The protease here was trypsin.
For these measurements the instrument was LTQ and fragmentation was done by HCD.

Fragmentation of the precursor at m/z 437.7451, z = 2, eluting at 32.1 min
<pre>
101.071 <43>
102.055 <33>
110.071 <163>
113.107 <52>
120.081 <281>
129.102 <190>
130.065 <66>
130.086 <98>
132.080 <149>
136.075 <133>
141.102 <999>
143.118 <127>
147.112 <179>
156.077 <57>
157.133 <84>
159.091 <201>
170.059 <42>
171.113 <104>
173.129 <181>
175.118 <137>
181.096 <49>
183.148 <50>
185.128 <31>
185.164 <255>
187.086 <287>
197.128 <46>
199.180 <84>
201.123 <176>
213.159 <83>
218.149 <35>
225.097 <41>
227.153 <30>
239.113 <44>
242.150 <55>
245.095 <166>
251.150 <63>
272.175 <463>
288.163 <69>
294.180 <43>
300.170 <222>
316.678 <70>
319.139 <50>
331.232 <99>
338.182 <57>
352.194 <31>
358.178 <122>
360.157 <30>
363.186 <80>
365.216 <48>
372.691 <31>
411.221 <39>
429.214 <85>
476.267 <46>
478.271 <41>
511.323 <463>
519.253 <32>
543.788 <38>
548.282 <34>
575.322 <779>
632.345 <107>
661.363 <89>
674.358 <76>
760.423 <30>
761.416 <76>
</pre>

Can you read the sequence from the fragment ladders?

The neutral mass calculated from the precursor m/z 437.7451 and charge 2+ is 873.476 Da.

Start at 19.018 (water plus a proton) and follow the y series from the C-terminus:
y1 147.112: +128.094 = K
y2 218.149: +71.037 = A
y3 331.232: +113.083 = L/I
y4 478.271: +147.039 = M(+15.99)
y5 575.322: +97.051 = P
Remaining mass between the last y ion and MH+: 299.16 = tentatively L/I + W, order unknown

From these steps alone: <gap 299.16>PM[+15.9949]LAK. I and L are not distinguished.

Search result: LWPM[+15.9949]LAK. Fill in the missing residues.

299.16 Da is LW, whose residues add up to 299.163.
The whole peptide comes to 873.478 Da, against 873.476 measured.

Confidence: firm
What each peak is:
y1-18: 129.102
y1-17: 130.086
y1: 147.112
imm. W: 159.091
y2-17: 201.123
y2: 218.149
a2: 272.175
y5(2+): 288.163
b2: 300.170
y3: 331.232
PM[+15.9949]L internal: 358.178
y6-17(2+): 372.691
PM[+15.9949]LA internal: 429.214
y4: 478.271
y5-64: 511.323
y5: 575.322